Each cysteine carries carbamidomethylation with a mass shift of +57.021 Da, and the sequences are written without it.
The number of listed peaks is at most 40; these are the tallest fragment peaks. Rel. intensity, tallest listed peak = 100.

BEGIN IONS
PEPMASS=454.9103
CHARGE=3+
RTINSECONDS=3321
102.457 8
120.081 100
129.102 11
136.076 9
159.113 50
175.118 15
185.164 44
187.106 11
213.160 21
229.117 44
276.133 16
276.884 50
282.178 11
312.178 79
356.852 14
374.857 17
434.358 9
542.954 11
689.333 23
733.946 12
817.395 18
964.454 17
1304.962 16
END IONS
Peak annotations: 175.118 (y(1) +R); 312.178 (y(2) +H); 689.333 (y(5) +YVD); 817.395 (y(6) +Q); 964.454 (y(7) +F); 213.160 (b(2) +VL); 282.178 (b(3)-H2O); 185.164 (a(2)); 159.113 (internal-SV-CO); 187.106 (internal-SV); 276.133 (internal-FQ); 120.081 (imm(F)); 136.076 (imm(Y))
Top candidate: VLSVFQYVDHR - high, 99%
Calculated mass: 1361.7092 Da
Error: -0.1 ppm
Share of listed intensity explained: 68%
Bonds covered: 6 of 10

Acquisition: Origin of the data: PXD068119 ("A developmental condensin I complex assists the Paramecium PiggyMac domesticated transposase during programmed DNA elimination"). The material is from Paramecium tetraurelia. The study asks how the Paramecium PiggyMac (Pgm) domesticated transposase and its PgmL partners are targeted during programmed DNA elimination. Proximity labelling proteomes of Pgm and PgmL4a revealed condensin I subunits, and immunoprecipitations of a developmental condensin tested its physical links to the cleavage machinery. Peptides were generated by digestion with trypsin. The mass spectrometer used for acquisition was timsTOF Pro 2.